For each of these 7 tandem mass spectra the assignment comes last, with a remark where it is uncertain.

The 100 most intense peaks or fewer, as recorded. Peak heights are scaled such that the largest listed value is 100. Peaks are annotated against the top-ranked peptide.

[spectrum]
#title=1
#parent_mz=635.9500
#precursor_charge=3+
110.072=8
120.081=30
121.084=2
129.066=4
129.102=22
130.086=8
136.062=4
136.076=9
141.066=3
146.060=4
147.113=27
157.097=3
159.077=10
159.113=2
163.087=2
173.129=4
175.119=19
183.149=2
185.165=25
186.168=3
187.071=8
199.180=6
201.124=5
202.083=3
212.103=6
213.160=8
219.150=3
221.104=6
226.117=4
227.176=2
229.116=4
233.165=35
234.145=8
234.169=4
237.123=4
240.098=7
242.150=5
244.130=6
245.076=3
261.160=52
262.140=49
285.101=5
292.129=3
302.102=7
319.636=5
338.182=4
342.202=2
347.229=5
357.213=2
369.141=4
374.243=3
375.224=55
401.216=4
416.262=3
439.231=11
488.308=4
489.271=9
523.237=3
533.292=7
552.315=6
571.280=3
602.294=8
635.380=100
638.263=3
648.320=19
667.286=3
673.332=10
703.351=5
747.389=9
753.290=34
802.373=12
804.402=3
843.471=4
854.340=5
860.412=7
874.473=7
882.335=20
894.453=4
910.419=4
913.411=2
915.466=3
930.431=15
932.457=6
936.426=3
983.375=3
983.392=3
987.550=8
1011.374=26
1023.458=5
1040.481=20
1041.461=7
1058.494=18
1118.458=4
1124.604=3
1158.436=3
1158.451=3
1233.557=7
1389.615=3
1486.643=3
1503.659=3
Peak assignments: y1 +K at 147.113, y2 +S at 234.145, y3 +L at 347.229, y5 +AD at 533.292, y6 +N(+0.98) at 648.320, y7 +V at 747.389, y8 +F at 894.453, b4 at 523.237, b5 +D at 638.263, b5 2+ at 319.636, b6 +D at 753.290, b7 +E at 882.335, b8 +E at 1011.374, b9 +F at 1158.451, y1-H2O at 129.102, y1-NH3 at 130.086, a7 at 854.340, Imm-H at 110.072, Imm-F at 120.081, Imm-F 13C at 121.084
Shortlist:
- NRHDDDEEFVN(+0.98)ADLSK with an M+1 precursor, highly likely, 90%
Cleavages seen: 11 of 15
Protein match: Bystin (LOC118262385, A0A9R0CUB5)

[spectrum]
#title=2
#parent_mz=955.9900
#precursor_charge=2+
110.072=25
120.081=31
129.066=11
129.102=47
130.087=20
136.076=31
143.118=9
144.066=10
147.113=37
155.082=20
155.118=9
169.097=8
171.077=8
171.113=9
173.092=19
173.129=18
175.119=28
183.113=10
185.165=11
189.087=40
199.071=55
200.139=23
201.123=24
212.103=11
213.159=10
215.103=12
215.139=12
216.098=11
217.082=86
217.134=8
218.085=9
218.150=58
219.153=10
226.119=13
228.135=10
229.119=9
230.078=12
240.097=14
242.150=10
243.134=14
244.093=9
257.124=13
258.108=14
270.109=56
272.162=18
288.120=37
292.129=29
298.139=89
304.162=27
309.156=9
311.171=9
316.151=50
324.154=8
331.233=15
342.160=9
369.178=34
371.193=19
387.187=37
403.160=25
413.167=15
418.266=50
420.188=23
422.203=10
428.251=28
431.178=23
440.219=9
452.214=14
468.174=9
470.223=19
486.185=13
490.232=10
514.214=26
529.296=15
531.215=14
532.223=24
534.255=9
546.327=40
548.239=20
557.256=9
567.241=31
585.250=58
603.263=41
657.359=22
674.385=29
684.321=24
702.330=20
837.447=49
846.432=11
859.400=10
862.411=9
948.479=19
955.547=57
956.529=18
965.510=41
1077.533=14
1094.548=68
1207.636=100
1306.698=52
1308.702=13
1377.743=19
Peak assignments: y1 +K at 147.113, y2 +A at 218.150, y3 +I at 331.233, y4 +S at 418.266, y5 +Q at 546.327, y6 +Q at 674.385, y7 +Y at 837.447, y8 +Q at 965.510, y9 +E at 1094.548, y10 +L at 1207.636, y11 +V at 1306.698, y12 +A at 1377.743, b2 +DT at 217.082, b3 +V at 316.151, b4 +D at 431.178, b5 +T at 532.223, b6 +A at 603.263, b7 +V at 702.330, y1-H2O at 129.102, y1-NH3 at 130.087, y2-H2O at 200.139, y2-NH3 at 201.123, y5-NH3 at 529.296, y6-NH3 at 657.359, y8-NH3 at 948.479, y9-NH3 at 1077.533, b2-H2O at 199.071, b3-H2O at 298.139, b4-H2O at 413.167, b5-H2O at 514.214, b6-H2O at 585.250, b7-H2O at 684.321, a2 at 189.087, internal-AV-CO at 143.118, internal-TA-H2O at 155.082, internal-AV at 171.113, internal-TA at 173.092, internal-VL-CO at 185.165, internal-VL at 213.159, internal-VD at 215.103, internal-LE-CO at 215.139, internal-QS at 216.098, internal-EQ-H2O at 240.097, internal-LE at 243.134, internal-QQ at 257.124, internal-EQ at 258.108, internal-DTA-H2O at 270.109, internal-TAV at 272.162, internal-DTA at 288.120, internal-QY at 292.129, internal-LEQ at 371.193, internal-VDTA at 387.187, internal-QYQ at 420.188, internal-LEQY at 534.255, Imm-Y at 136.076, b2 13C at 218.085, y2 13C at 219.153
Shortlist:
- DTVDTAVLEQYQQSIAK with an M+2 precursor, highly likely, 90%
Cleavages seen: 15 of 16
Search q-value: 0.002

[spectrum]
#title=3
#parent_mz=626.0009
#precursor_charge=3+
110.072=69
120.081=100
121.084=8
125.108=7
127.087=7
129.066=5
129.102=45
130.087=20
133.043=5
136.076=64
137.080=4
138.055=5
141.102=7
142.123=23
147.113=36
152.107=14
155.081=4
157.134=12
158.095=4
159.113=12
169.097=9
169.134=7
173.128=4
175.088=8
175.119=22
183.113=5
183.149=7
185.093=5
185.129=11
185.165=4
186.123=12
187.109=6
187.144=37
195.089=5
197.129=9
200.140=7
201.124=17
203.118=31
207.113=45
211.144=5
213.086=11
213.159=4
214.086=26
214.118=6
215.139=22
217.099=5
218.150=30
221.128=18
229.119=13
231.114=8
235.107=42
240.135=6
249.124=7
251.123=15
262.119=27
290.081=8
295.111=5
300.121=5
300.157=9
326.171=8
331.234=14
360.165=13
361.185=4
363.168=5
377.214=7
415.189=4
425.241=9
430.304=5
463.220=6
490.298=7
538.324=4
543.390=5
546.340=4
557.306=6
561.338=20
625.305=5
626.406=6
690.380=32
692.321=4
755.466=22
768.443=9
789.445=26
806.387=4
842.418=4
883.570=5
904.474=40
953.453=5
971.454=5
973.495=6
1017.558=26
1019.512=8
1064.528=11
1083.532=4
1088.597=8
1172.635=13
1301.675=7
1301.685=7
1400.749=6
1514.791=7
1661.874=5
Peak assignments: y1 +K at 147.113, y2 +A at 218.150, y3 +I at 331.234, y4 +V at 430.304, y5 +I at 543.390, y7 +PD at 755.466, y8 +K at 883.570, y10 +C(+57.02)E at 1172.635, y11 +E at 1301.675, y12 +V at 1400.749, y13 +N at 1514.791, b2 +LT at 215.139, y1-H2O at 129.102, y1-NH3 at 130.087, y2-H2O at 200.140, y2-NH3 at 201.124, b2-H2O at 197.129, b5-H2O at 557.306, a2 at 187.144, internal-PDI at 326.171, internal-FNV at 361.185, internal-TFN at 363.168, internal-PDIV at 425.241, internal-PDIVI at 538.324, Imm-F at 120.081, Imm-C(cam) at 133.043, Imm-F 13C at 121.084
Shortlist:
- LTFNVEC(+57.02)EKPDIVIAK, almost certain, 99%
Precursor error: -0.2 ppm
Cleavages seen: 12 of 15
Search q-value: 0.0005
Termini: one end was not made by the enzyme

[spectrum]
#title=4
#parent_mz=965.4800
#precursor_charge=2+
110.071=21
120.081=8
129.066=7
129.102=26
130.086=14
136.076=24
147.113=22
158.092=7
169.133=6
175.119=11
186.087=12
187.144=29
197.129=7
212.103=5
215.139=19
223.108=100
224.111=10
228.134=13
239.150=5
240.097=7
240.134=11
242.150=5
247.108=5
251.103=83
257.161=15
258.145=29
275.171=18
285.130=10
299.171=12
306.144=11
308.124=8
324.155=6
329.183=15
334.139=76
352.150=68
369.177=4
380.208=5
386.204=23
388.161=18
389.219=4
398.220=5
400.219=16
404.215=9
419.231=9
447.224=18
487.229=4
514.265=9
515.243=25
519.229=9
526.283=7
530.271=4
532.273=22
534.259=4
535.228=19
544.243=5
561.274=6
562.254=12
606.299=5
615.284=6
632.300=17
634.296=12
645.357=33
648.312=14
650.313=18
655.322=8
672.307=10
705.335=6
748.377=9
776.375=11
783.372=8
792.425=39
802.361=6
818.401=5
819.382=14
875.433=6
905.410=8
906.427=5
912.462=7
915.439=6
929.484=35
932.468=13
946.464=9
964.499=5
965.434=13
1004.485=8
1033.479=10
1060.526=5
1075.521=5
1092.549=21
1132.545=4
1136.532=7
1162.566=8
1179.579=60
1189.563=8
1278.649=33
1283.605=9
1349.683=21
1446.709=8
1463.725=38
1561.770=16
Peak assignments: y1 +K at 147.113, y2 +Q at 275.171, y3 +E at 404.215, y4 +Q at 532.273, y5 +L at 645.357, y6 +F at 792.425, y7 +H at 929.484, y8 +Y at 1092.549, y9 +S at 1179.579, y10 +V at 1278.649, y11 +A at 1349.683, y12 +N at 1463.725, b2 +SY at 251.103, b3 +T at 352.150, b6 +LNA at 650.313, b10 at 1136.532, b11 +F at 1283.605, y1-H2O at 129.102, y1-NH3 at 130.086, y2-H2O at 257.161, y2-NH3 at 258.145, y3-H2O at 386.204, y4-H2O at 514.265, y4-NH3 at 515.243, y7-NH3 at 912.462, y8-NH3 at 1075.521, y12-NH3 at 1446.709, b3-H2O at 334.139, b4-H2O at 447.224, b5-NH3 at 562.254, b6-H2O at 632.300, b8-H2O at 818.401, b8-NH3 at 819.382, a2 at 223.108, a3 at 324.155, internal-NA-CO at 158.092, internal-NA at 186.087, internal-TL-CO at 187.144, internal-TL-H2O at 197.129, internal-TL at 215.139, internal-LN at 228.134, internal-LQ at 242.150, internal-LNA at 299.171, internal-TLN at 329.183, internal-SYH at 388.161, internal-FLQ at 389.219, internal-HFL at 398.220, internal-TLNA at 400.219, internal-VSYH at 487.229, internal-SYHF at 535.228, Imm-H at 110.071, Imm-F at 120.081, Imm-Y at 136.076, a2 13C at 224.111
Shortlist:
- SYTLNAVSYHFLQEQK with an M+2 precursor, almost certain, 99%
Cleavages seen: 14 of 15
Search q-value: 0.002

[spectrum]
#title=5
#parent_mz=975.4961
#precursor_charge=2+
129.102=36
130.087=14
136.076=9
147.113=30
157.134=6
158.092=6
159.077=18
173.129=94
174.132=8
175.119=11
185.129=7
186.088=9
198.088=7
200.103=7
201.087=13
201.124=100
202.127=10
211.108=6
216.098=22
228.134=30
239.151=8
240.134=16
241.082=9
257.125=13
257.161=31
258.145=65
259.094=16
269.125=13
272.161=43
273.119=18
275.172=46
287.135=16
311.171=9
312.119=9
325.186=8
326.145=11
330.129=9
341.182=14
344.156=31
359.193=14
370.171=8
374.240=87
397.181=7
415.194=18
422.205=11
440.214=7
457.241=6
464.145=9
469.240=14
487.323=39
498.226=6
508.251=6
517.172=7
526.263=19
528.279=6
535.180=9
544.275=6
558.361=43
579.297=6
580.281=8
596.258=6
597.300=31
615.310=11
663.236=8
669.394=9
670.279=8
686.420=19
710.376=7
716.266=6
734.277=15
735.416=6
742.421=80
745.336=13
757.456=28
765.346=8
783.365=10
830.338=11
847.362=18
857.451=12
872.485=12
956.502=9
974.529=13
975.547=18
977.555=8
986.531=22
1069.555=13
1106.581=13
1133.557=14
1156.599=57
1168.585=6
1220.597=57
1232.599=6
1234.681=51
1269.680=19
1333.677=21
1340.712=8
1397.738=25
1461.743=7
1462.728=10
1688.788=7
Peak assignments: y1 +K at 147.113, y2 +Q at 275.172, y3 +V at 374.240, y4 +I at 487.323, y5 +A at 558.361, y6 +Q at 686.420, y7 +A at 757.456, y8 +D at 872.485, y9 +N at 986.531, y10 +M(+15.99) at 1133.557, y11 +S at 1220.597, y12 +I at 1333.677, y14 +GA at 1461.743, b2 +TV at 201.124, b3 +A at 272.161, b4 +S at 359.193, b6 +QG at 544.275, b7 +A at 615.310, y1-H2O at 129.102, y1-NH3 at 130.087, y2-H2O at 257.161, y2-NH3 at 258.145, y6-NH3 at 669.394, y11-CH4SO at 1156.599, y12-CH4SO at 1269.680, y13-CH4SO at 1340.712, y14-CH4SO at 1397.738, b4-H2O at 341.182, b5-H2O at 469.240, b6-H2O at 526.263, b7-H2O at 597.300, a2 at 173.129, internal-AI-CO at 157.134, internal-QG-CO at 158.092, internal-AS at 159.077, internal-AI at 185.129, internal-QG at 186.088, internal-SQ-H2O at 198.088, internal-AQ at 200.103, internal-SQ at 216.098, internal-VQ at 228.134, internal-QGA at 257.125, internal-ASQ-H2O at 269.125, internal-SQG at 273.119, internal-ASQ at 287.135, internal-ASQG at 344.156, internal-SM(+15.99)ND at 464.145, a2 13C at 174.132, b2 13C at 202.127
Shortlist:
- TVASQGAISM(+15.99)NDAQAIVQK with an M+2 precursor, almost certain, 99%
Cleavages seen: 17 of 18
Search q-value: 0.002
Protein match: Non-structural maintenance of chromosomes element 1 homolog (SFRICE_006009, A0A2H1WNW9)

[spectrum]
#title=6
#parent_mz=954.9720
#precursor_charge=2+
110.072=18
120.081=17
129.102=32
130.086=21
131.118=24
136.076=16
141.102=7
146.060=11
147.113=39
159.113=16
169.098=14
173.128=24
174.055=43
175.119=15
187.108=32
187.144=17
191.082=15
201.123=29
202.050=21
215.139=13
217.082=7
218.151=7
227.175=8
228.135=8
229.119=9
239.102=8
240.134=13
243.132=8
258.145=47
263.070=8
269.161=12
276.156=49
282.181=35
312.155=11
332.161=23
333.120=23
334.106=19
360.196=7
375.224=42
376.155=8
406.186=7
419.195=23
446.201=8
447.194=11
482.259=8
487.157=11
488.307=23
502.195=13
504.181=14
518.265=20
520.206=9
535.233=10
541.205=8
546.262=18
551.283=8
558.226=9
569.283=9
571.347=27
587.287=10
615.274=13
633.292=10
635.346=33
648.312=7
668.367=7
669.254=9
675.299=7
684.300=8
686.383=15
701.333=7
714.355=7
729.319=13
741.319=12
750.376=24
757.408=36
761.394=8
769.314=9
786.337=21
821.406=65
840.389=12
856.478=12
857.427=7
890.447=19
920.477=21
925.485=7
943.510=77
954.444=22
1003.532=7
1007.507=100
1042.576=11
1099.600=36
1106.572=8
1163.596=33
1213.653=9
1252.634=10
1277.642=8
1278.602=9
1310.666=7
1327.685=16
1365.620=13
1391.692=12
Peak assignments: y1 +K at 147.113, y2 +E at 276.156, y3 +V at 375.224, y4 +L at 488.307, y5 +M(+15.99) at 635.346, y6 +D at 750.376, y7 +A at 821.406, y8 +V at 920.477, y9 +S at 1007.507, y10 +V at 1106.572, y11 +G at 1163.596, y12 +N at 1277.642, y13 +N at 1391.692, b2 +VS at 187.108, b4 +LW(+31.99) at 518.265, y1-H2O at 129.102, y1-NH3 at 130.086, y2-H2O at 258.145, y5-CH4SO at 571.347, y7-CH4SO at 757.408, y8-CH4SO at 856.478, y9-CH4SO at 943.510, y10-CH4SO at 1042.576, y11-CH4SO at 1099.600, y13-CH4SO at 1327.685, b2-H2O at 169.098, b3-H2O at 282.181, b5-NH3 at 615.274, b6-NH3 at 729.319, b7-NH3 at 786.337, a2 at 159.113, internal-ADM(+15.99) at 334.106, internal-M(+15.99)LV at 360.196, internal-DM(+15.99)L at 376.155, internal-SLW(+31.99) at 419.195, internal-LW(+31.99)N at 446.201, internal-ADM(+15.99)L at 447.194, internal-W(+31.99)NNG at 504.181
Shortlist:
- VSLW(+31.99)NNGVSVADM(+15.99)LVEK, highly likely, 90%
Precursor error: -0.2 ppm
Cleavages seen: 14 of 16
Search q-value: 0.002

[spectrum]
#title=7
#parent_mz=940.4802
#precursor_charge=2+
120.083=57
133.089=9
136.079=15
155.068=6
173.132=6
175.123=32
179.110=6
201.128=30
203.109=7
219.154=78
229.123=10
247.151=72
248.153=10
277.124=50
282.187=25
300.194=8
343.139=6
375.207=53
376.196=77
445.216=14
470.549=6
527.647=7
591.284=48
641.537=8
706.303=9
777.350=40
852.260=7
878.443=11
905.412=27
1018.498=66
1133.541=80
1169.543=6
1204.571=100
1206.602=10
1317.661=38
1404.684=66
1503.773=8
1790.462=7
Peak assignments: none
Shortlist: none found

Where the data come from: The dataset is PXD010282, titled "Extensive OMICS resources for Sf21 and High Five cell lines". Species in the dataset: Spodoptera frugiperda and Trichoplusia ni. Proteins were digested with trypsin. Charge deconvolution was applied to those fragments whose charge was readable.